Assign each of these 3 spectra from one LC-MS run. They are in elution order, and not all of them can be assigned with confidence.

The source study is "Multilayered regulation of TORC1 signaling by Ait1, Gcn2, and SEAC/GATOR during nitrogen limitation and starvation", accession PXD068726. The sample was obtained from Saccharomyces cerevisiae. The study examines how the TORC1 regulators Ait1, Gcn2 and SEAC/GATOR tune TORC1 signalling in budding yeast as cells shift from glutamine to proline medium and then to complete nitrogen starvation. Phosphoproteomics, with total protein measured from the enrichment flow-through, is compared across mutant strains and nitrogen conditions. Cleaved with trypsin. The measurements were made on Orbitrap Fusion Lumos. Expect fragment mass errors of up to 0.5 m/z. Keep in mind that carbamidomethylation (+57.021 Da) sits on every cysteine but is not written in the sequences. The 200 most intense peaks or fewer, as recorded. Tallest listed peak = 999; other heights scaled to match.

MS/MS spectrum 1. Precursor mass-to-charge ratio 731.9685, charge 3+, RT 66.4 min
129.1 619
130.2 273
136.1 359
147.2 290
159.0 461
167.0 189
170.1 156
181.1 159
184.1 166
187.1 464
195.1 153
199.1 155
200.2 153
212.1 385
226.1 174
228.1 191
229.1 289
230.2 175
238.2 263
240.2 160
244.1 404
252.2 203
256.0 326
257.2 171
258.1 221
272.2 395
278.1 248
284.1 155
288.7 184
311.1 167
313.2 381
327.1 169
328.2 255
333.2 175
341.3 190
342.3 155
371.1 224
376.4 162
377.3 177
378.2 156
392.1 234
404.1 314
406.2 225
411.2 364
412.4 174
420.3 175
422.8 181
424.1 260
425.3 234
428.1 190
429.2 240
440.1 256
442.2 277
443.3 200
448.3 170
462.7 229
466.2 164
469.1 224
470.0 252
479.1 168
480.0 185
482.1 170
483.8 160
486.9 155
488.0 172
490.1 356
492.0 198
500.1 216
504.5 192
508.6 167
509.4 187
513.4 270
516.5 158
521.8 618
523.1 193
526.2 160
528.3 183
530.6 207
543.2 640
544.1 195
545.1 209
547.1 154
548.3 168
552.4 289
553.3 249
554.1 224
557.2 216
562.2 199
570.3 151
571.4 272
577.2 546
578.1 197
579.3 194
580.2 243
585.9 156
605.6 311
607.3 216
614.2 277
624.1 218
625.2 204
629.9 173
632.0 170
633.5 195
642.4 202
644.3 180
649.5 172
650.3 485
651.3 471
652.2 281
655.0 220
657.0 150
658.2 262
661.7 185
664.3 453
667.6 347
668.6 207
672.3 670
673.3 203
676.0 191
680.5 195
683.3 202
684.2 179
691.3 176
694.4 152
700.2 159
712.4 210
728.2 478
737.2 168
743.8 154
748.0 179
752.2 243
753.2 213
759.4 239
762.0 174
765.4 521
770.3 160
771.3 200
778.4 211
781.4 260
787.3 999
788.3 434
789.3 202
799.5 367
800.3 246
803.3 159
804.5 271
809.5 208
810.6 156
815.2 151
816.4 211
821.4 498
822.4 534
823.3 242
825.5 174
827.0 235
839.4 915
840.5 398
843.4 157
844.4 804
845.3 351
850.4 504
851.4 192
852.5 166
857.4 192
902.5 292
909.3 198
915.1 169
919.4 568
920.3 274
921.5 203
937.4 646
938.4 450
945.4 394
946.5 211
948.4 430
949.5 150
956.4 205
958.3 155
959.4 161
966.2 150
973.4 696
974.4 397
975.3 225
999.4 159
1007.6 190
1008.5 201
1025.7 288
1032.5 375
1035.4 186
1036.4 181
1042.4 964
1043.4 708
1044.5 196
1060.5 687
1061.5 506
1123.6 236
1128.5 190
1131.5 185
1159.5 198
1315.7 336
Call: RANSNEDGESVSS[+79.9663]IQES[+79.9663]PK [0.75]; RANSNEDGESVS[+79.9663]SIQES[+79.9663]PK [0.20]
Assigned peaks (best match): 129.1 -> a1 or y1-H2O, 147.2 -> y1, 228.1 -> b2, 244.1 -> y2, 272.2 -> b5 2+, 313.2 -> y3-H3PO4, 411.2 -> y3, 429.2 -> b4, 442.2 -> y4-H3PO4, 526.2 -> b5-NH3, 543.2 -> b5, 544.1 -> b5 13C, 570.3 -> y5-H3PO4, 672.3 -> b6, 673.3 -> b6 13C, 676.0 -> y11 2+, 683.3 -> y6-H3PO4, 762.0 -> y13 2+, 770.3 -> b7-NH3, 781.4 -> y6, 787.3 -> b7, 788.3 -> b7 13C, 844.4 -> b8, 845.3 -> b8 13C, 850.4 -> y7-H3PO4, 851.4 -> y7-H3PO4 13C, 937.4 -> y8-H3PO4, 938.4 -> y8-H3PO4 13C, 948.4 -> y7, 949.5 -> y7 13C, 973.4 -> b9, 974.4 -> b9 13C, 1035.4 -> y8, 1060.5 -> b10, 1061.5 -> b10 13C, 1123.6 -> y10-H3PO4, 1159.5 -> b11

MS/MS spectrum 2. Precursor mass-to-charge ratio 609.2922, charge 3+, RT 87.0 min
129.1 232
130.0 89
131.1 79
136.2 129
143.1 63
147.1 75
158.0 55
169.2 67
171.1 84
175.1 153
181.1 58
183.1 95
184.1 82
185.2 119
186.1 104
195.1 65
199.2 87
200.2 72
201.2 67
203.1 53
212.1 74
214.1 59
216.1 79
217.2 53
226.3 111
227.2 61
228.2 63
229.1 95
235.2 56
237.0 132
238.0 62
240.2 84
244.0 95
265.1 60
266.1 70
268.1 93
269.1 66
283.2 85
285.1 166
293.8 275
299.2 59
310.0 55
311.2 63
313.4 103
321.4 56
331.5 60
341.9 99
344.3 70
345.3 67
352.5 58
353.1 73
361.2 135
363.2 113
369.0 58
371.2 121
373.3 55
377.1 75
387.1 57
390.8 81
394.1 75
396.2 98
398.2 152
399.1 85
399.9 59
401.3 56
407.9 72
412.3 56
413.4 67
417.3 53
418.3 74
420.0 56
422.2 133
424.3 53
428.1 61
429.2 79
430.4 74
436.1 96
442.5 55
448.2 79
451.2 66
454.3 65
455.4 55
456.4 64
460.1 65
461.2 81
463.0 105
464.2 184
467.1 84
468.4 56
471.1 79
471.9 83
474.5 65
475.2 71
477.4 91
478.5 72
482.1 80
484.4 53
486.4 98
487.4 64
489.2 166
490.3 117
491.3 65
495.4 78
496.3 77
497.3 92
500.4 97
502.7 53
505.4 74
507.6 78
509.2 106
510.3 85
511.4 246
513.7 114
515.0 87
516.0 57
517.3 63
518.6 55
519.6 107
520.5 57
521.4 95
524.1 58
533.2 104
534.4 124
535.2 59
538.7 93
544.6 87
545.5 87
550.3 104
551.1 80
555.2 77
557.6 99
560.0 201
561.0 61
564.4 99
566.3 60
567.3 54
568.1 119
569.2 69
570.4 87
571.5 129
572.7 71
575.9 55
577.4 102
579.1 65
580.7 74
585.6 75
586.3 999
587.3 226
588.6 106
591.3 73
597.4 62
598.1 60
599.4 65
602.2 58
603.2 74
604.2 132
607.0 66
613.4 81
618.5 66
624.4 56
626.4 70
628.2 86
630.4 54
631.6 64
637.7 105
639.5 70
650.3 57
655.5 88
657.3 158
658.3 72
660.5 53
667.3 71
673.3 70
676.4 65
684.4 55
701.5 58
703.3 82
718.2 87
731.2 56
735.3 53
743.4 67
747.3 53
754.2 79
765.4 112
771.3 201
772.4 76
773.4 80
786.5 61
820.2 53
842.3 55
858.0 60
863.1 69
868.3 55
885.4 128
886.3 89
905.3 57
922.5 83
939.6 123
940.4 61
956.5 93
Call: SQSLTSS[+79.9663]VANNAPQSVR [0.55]; SQSLTS[+79.9663]SVANNAPQSVR [0.15]; SQS[+79.9663]LTSSVANNAPQSVR [0.15]; SQSLT[+79.9663]SSVANNAPQSVR [0.10]
Assigned peaks (best match): 175.1 -> y1, 216.1 -> b2, 285.1 -> b3-H2O, 361.2 -> y3, 398.2 -> b4-H2O, 422.2 -> b9-H3PO4 2+, 489.2 -> y4, 586.3 -> y5, 587.3 -> y5 13C, 604.2 -> b6, 655.5 -> y12 2+, 657.3 -> y6, 658.3 -> y6 13C, 673.3 -> b7-H3PO4, 771.3 -> b7, 885.4 -> y8, 886.3 -> y8 13C, 956.5 -> y9

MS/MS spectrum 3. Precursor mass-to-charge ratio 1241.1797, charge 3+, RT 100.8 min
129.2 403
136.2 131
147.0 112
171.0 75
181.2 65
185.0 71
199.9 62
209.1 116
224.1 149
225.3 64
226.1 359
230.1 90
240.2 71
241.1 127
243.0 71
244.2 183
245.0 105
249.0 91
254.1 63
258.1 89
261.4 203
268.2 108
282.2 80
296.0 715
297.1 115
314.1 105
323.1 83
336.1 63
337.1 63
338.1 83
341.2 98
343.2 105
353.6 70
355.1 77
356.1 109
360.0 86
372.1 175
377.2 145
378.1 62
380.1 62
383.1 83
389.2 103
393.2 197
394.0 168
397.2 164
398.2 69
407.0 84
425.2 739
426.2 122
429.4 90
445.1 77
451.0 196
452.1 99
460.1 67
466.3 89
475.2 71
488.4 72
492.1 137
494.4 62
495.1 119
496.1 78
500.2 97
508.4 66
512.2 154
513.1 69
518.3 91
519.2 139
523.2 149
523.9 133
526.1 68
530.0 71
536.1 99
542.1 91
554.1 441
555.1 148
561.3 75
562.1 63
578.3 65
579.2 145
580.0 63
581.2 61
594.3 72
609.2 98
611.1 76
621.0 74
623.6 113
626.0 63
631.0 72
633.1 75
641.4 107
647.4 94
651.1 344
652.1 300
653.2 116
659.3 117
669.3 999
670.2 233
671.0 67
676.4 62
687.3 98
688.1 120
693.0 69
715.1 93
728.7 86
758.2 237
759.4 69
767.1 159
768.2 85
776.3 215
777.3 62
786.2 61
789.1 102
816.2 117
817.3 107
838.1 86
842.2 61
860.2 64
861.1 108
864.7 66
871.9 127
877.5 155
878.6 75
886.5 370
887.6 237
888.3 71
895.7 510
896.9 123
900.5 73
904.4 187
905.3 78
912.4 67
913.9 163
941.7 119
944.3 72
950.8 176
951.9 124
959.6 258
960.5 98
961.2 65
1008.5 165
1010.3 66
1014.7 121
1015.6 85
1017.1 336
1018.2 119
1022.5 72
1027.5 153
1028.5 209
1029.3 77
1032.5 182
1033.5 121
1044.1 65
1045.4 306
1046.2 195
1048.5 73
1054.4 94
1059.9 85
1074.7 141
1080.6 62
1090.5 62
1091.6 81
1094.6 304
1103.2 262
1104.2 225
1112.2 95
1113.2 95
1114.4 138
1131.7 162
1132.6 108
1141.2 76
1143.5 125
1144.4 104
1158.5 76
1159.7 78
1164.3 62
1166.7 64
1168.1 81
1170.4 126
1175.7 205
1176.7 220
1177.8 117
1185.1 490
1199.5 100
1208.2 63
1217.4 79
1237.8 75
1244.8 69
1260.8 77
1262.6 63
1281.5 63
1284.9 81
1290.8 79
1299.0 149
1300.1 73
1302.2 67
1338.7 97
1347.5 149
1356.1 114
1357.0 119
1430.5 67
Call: [+42.0106]-S[+79.9663]SDEEDFNDIY[+79.9663]GDDKPTTTEEVKKEEEQNK [0.45]; [+42.0106]-S[+79.9663]S[+79.9663]DEEDFNDIYGDDKPTTTEEVKKEEEQNK [0.40]; [+42.0106]-SS[+79.9663]DEEDFNDIY[+79.9663]GDDKPTTTEEVKKEEEQNK [0.05]
Assigned peaks (best match): 129.2 -> y1-H2O, 147.0 -> y1, 314.1 -> b3-H3PO4, 389.2 -> y3, 518.3 -> y4, 647.4 -> y5, 767.1 -> b6-H2O, 768.2 -> b6-H2O 13C, 776.3 -> y6, 777.3 -> y6 13C, 886.5 -> y15-H2O 2+ or y7-H2O, 895.7 -> y15 2+, 904.4 -> y7, 905.3 -> y7 13C, 959.6 -> y16 2+, 1017.1 -> y17 2+ or b17-H3PO4 2+, 1032.5 -> y8, 1033.5 -> y8 13C, 1074.7 -> y18 2+, 1103.2 -> y19 2+, 1131.7 -> y9, 1132.6 -> y9 13C, 1260.8 -> y10, 1338.7 -> y22 2+